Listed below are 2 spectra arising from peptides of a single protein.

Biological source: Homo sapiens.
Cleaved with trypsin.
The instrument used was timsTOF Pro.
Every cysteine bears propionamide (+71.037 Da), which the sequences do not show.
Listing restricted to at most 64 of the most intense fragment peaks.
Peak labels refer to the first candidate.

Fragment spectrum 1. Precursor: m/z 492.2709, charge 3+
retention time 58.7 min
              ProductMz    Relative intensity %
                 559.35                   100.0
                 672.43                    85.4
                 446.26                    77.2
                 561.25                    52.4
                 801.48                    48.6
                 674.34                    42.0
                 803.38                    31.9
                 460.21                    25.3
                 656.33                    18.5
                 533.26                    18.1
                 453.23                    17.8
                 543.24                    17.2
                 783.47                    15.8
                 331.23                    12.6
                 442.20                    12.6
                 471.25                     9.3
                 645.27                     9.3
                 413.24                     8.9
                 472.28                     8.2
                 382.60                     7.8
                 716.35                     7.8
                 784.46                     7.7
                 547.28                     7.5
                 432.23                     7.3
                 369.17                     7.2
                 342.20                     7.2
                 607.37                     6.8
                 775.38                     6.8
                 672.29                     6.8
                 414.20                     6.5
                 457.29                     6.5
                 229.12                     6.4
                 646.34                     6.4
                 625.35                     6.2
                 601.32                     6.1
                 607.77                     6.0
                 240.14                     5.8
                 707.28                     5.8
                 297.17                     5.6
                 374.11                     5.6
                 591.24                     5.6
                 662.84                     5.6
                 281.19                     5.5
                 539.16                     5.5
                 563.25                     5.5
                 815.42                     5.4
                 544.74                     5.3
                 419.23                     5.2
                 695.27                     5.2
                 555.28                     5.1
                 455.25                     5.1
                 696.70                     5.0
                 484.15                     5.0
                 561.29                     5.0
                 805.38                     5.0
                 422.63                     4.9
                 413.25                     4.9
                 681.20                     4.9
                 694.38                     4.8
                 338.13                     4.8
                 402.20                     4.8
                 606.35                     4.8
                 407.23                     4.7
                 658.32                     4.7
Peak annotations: 331.23 (y3) | 446.26 (y4) | 559.35 (y5) | 672.43 (y6) | 801.48 (y7) | 460.21 (b4) | 561.25 (b5) | 674.34 (b6) | 803.38 (b7) | 402.20 (b7++) | 783.47 (y7-H2O) | 442.20 (b4-H2O) | 543.24 (b5-H2O) | 656.33 (b6-H2O) | 533.26 (a5) | 646.34 (a6) | 775.38 (a7) | 342.20 (internal-IID) | 413.24 (internal-IDLA) | 471.25 (internal-EIID) | 472.28 (internal-KETI)
Candidates, best first:
- SDKETIEIIDLAK (prob. 99%)

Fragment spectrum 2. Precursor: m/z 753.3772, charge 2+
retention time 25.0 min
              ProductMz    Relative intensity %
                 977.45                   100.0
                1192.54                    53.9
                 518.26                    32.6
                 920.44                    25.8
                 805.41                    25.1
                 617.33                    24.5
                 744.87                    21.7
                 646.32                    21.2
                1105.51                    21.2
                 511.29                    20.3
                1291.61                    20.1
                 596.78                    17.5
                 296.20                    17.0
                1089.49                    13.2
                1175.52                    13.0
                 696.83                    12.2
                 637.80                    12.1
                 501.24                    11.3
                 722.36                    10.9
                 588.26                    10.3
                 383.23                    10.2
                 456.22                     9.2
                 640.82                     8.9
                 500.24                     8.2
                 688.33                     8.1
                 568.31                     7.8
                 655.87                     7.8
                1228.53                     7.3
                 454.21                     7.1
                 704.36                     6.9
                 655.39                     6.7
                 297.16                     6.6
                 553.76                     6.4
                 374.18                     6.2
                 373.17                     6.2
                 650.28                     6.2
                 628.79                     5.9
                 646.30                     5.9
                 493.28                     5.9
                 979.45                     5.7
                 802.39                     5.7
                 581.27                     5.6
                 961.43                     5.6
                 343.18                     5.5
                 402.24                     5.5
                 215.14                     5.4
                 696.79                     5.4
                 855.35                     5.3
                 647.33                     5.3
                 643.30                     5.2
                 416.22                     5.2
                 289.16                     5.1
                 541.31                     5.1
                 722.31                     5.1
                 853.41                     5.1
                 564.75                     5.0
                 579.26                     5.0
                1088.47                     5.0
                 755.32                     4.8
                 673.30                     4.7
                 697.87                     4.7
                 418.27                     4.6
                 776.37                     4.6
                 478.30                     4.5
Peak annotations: 518.26 (y4) | 617.33 (y5) | 704.36 (y6) | 805.41 (y7) | 920.44 (y8) | 977.45 (y9) | 1105.51 (y10) | 1192.54 (y11) | 596.78 (y11++) | 1291.61 (y12) | 646.32 (y12++) | 696.83 (y13++) | 215.14 (b2) | 802.39 (b8) | 373.17 (y3-NH3) | 500.24 (y4-H2O) | 1175.52 (y11-NH3) | 588.26 (y11-NH3++) | 637.80 (y12-NH3++) | 688.33 (y13-NH3++) | 296.20 (b3-H2O) | 383.23 (b4-H2O) | 511.29 (b5-H2O) | 568.31 (b6-H2O)
Candidates, best first:
- LTVSQGN(+0.98)TSVQQDK (prob. 99%)

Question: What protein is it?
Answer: Kinesin-like protein KIF21A (KIF21A, Q7Z4S6).